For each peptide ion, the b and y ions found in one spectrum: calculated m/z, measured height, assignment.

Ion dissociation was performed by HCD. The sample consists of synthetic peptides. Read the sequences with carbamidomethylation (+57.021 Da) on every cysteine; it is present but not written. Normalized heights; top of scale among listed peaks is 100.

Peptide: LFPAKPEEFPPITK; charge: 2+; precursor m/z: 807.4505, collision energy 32
147.113:6.0 (y1+)
248.160:17.0 (y2+)
261.160:14.0 (b2+)
358.213:5.0 (b3+)
458.297:8.0 (y4+)
529.282:6.0 (y9++)
555.350:58.0 (y5+)
578.805:1.0 (b10++)
593.329:17.0 (y10++)
628.848:4.0 (y11++)
677.374:62.0 (y12++)
702.419:10.0 (y6+)
750.909:8.0 (y13++)
831.461:6.0 (y7+)
960.504:4.0 (y8+)
1057.556:100.0 (y9+)
1059.551:6.0 (b9+)
1185.651:8.0 (y10+)
1256.688:6.0 (y11+)
1353.741:17.0 (y12+)
1366.741:1.0 (b12+)

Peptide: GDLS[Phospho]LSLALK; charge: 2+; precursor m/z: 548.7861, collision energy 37
147.113:86.0 (y1+)
173.056:24.0 (b2+)
260.197:59.0 (y2+)
286.140:5.0 (b3+)
331.234:58.0 (y3+)
444.318:26.0 (y4+)
531.350:100.0 (y5+)
644.434:30.0 (y6+)
811.432:16.0 (y7+)

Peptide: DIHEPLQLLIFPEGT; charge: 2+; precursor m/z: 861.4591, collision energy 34
120.066:2.0 (y1+)
177.087:2.0 (y2+)
229.118:2.0 (b2+)
306.130:6.0 (y3+)
366.177:13.0 (b3+)
403.182:100.0 (y4+)
417.211:2.0 (b7++)
473.753:11.0 (b8++)
495.220:33.0 (b4+)
530.295:8.0 (b9++)
550.251:33.0 (y5+)
586.837:1.0 (b10++)
705.357:4.0 (b6+)
833.415:10.0 (b7+)
946.499:16.0 (b8+)
1059.583:20.0 (b9+)
1172.667:15.0 (b10+)
1319.736:8.0 (b11+)

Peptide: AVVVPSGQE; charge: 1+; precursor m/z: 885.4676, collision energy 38
148.060:4.0 (y1+)
171.113:28.0 (b2+)
270.181:64.0 (b3+)
276.119:4.0 (y2+)
333.140:7.0 (y3+)
369.250:5.0 (b4+)
420.173:6.0 (y4+)
517.225:100.0 (y5+)
616.294:13.0 (y6+)

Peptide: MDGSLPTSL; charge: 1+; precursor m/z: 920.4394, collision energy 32
132.102:1.0 (y1+)
219.134:12.0 (y2+)
247.075:6.0 (b2+)
304.096:5.0 (b3+)
320.182:12.0 (y3+)
391.128:11.0 (b4+)
417.234:100.0 (y4+)
504.212:3.0 (b5+)
530.318:6.0 (y5+)

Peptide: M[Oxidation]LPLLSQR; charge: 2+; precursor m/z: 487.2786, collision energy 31
175.119:3.0 (y1+)
261.127:8.0 (b2+)
357.219:19.0 (y6++)
358.180:1.0 (b3+)
390.210:7.0 (y3+)
503.294:15.0 (y4+)
616.378:9.0 (y5+)
713.430:100.0 (y6+)
826.515:2.0 (y7+)

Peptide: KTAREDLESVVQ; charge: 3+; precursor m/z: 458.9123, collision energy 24
147.076:83.0 (y1+)
246.145:16.0 (y2+)
472.246:5.0 (b8++)
515.762:31.0 (b9++)
565.296:100.0 (b10++)
614.830:45.0 (b11++)
943.484:1.0 (b8+)
1030.516:3.0 (b9+)
1129.585:7.0 (b10+)

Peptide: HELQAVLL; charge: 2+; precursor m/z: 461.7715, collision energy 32
132.102:24.0 (y1+)
245.186:31.0 (y2+)
254.629:14.0 (b4++)
267.109:21.0 (b2+)
290.148:5.0 (b5++)
380.193:13.0 (b3+)
508.251:31.0 (b4+)
579.289:100.0 (b5+)
678.357:52.0 (b6+)
791.441:8.0 (b7+)

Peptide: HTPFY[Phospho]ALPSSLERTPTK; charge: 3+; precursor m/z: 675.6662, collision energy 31
147.113:26.0 (y1+)
239.114:85.0 (b2+)
301.685:3.0 (y5++)
345.213:12.0 (y3+)
363.636:6.0 (b5++)
446.261:3.0 (y4+)
466.264:4.0 (y8++)
483.235:5.0 (b4+)
558.306:96.0 (y10++)
726.265:5.0 (b5+)
731.405:8.0 (y6+)
797.302:40.0 (b6+)
844.489:17.0 (y7+)
893.942:96.0 (y15++)
910.386:38.0 (b7+)
931.521:22.0 (y8+)
1018.553:27.0 (y9+)
1115.605:100.0 (y10+)
1228.690:6.0 (y11+)

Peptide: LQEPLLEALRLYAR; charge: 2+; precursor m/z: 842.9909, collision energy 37
175.119:46.0 (y1+)
242.150:65.0 (b2+)
246.156:6.0 (y2+)
371.193:16.0 (b3+)
409.219:6.0 (y3+)
431.767:16.0 (y7++)
496.288:4.0 (y8++)
522.303:11.0 (y4+)
552.830:6.0 (y9++)
581.329:2.0 (b5+)
657.898:100.0 (y11++)
678.405:2.0 (y5+)
722.420:15.0 (y12++)
786.449:8.0 (y13++)
791.489:2.0 (y6+)
862.526:7.0 (y7+)
894.493:2.0 (b8+)
991.568:6.0 (y8+)
1104.652:4.0 (y9+)
1163.678:3.0 (b10+)
1217.736:3.0 (y10+)
1314.789:12.0 (y11+)
1439.826:2.0 (b12+)
1443.832:2.0 (y12+)
1510.863:4.0 (b13+)

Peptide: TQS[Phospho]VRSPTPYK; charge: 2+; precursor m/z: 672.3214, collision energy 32
147.113:42.0 (y1+)
230.114:19.0 (b2+)
310.176:19.0 (y2+)
397.112:5.0 (b3+)
407.229:100.0 (y3+)
469.211:2.0 (b8++)
474.269:9.0 (y8++)
508.277:3.0 (y4+)
557.768:3.0 (y9++)
605.329:9.0 (y5+)
652.281:5.0 (b5+)
692.361:9.0 (y6+)
739.313:3.0 (b6+)
848.462:15.0 (y7+)
937.414:24.0 (b8+)
947.531:20.0 (y8+)
1114.529:7.0 (y9+)
1197.530:7.0 (b10+)

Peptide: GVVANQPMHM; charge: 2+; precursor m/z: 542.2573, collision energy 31
150.058:17.0 (y1+)
157.097:24.0 (b2+)
256.166:34.0 (b3+)
287.117:34.0 (y2+)
327.203:11.0 (b4+)
414.678:5.0 (y7++)
418.158:8.0 (y3+)
441.246:21.0 (b5+)
464.212:6.0 (y8++)
467.732:5.0 (b9++)
515.211:100.0 (y4+)
569.304:8.0 (b6+)
757.312:39.0 (y6+)
828.349:90.0 (y7+)
927.418:11.0 (y8+)

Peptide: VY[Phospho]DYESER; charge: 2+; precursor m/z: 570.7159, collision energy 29
175.119:9.0 (y1+)
304.162:4.0 (y2+)
343.105:38.0 (b2+)
391.194:25.0 (y3+)
458.132:34.0 (b3+)
520.236:24.0 (y4+)
621.196:5.0 (b4+)
683.299:39.0 (y5+)
750.238:3.0 (b5+)
798.326:100.0 (y6+)
1041.356:91.0 (y7+)

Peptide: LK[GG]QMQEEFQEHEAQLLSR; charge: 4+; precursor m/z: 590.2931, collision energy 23
175.119:1.0 (y1+)
188.121:1.0 (y3++)
244.663:2.0 (y4++)
262.151:7.0 (y2+)
308.168:6.0 (b4++)
356.229:7.0 (b2+)
372.197:21.0 (b5++)
375.235:15.0 (y3+)
404.211:1.0 (y10+++)
436.718:14.0 (b6++)
453.233:6.0 (y11+++)
477.262:3.0 (y8++)
484.288:18.0 (b3+)
488.319:15.0 (y4+)
496.248:1.0 (y12+++)
501.240:13.0 (b7++)
539.262:2.0 (y13+++)
541.783:9.0 (y9++)
574.774:3.0 (b8++)
581.948:5.0 (y14+++)
605.812:20.0 (y10++)
615.328:23.0 (b4+)
624.284:3.0 (b14+++)
625.628:4.0 (y15+++)
668.314:6.0 (y16+++)
679.347:82.0 (y11++)
687.415:3.0 (y6+)
743.387:15.0 (b5+)
743.868:67.0 (y12++)
749.027:8.0 (y17+++)
808.389:100.0 (y13++)
816.457:2.0 (y7+)
836.375:2.0 (b12++)
871.894:6.0 (b13++)
872.429:25.0 (b6+)
935.923:9.0 (b14++)
953.516:2.0 (y8+)
992.465:3.0 (b15++)
1001.472:5.0 (b7+)
1082.559:2.0 (y9+)